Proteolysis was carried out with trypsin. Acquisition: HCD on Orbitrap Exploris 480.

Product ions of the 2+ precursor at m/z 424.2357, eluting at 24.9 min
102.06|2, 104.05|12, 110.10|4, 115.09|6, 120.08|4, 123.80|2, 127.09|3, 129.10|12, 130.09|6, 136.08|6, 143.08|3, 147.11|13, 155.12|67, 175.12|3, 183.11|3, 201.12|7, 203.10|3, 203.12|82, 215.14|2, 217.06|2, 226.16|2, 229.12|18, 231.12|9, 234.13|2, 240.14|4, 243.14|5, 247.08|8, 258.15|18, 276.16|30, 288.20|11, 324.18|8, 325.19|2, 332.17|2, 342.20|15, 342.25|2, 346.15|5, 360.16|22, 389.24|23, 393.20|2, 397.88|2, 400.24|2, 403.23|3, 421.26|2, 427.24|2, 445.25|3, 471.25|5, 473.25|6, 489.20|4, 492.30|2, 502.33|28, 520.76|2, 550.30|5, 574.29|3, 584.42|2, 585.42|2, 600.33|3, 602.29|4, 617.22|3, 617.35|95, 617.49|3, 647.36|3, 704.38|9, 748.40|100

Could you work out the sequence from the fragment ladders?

The precursor has m/z 424.2357 and charge 2+, which gives a neutral mass of 846.457 Da.

In the y series, reading runs from the C-terminus and begins at water plus a proton (19.018):
y1 147.11: +128.09 = K
y2 276.16: +129.05 = E
y3 389.24: +113.08 = L/I
y4 502.33: +113.09 = L/I
y5 617.35: +115.02 = D
y6 748.40: +131.05 = M
Subtract the last y ion from the whole peptide (MH+): 99.06 = V

From a start of one proton (1.007), the b ions read from the N-terminal end:
b2 231.12: +230.11 = possibly M + V
b3 346.15: +115.03 = D

The matched sequence, VMDLLEK, has a theoretical mass of 846.452 Da. The mass differences alone cannot distinguish L from I.

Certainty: very strong
Peak labels: 102.06 -> immonium E; 104.05 -> immonium M; 129.10 -> y1-H2O; 130.09 -> y1-NH3; 147.11 -> y1; 201.12 -> internal DL-CO; 203.12 -> a2; 215.14 -> internal LE-CO; 229.12 -> internal DL; 231.12 -> b2; 243.14 -> internal LE; 247.08 -> internal MD; 258.15 -> y2-H2O; 276.16 -> y2; 342.20 -> internal DLL; 346.15 -> b3; 360.16 -> internal MDL; 389.24 -> y3; 471.25 -> internal DLLE; 473.25 -> internal MDLL; 502.33 -> y4; 600.33 -> y5-NH3; 617.35 -> y5; 748.40 -> y6